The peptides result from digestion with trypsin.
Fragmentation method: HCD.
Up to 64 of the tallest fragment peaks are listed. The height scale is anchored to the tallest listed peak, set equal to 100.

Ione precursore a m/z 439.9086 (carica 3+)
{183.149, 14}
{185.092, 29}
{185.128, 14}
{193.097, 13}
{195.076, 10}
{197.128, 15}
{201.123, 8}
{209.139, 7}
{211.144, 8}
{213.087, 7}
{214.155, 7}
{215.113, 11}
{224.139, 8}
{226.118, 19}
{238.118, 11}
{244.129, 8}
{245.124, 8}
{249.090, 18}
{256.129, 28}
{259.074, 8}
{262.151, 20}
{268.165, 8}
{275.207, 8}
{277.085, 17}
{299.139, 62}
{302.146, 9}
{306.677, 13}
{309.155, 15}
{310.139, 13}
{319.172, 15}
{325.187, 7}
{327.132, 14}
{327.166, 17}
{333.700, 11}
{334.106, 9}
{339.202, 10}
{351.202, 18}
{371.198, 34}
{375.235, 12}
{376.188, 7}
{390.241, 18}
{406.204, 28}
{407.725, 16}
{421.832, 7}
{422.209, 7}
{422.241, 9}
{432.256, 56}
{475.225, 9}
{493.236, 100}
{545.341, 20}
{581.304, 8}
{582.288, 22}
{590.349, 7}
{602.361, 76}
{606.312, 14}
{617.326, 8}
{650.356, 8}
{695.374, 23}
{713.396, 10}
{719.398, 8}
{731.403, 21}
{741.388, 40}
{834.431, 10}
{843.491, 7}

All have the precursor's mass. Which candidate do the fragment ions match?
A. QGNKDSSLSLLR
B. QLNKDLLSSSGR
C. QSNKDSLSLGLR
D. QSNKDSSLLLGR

B, i.e. QLNKDLLSSSGR. Matches (b and y ions) = 0 for A, 5 for B, 1 for C and 0 for D.

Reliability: 99%
Ions assigned: 319.172 [y3], 406.204 [y4], 493.236 [y5], 719.398 [y7], 834.431 [y8], 215.113 [y2-NH3], 302.146 [y3-NH3], 475.225 [y5-H2O], 238.118 [y5-H2O^2+], 351.202 [y7-H2O^2+], 224.139 [b2-H2O], 581.304 [b5-H2O], 582.288 [b5-NH3], 695.374 [b6-NH3], 214.155 [a2]
Looks chimeric with: M(+15.99)EGLGISR/2 at m/z 439.72, with 262.151 [y2], 277.085 [b2], 334.106 [b3], 375.235 [y3], 432.256 [y4], 545.341 [y5], 602.361 [y6], 731.403 [y7]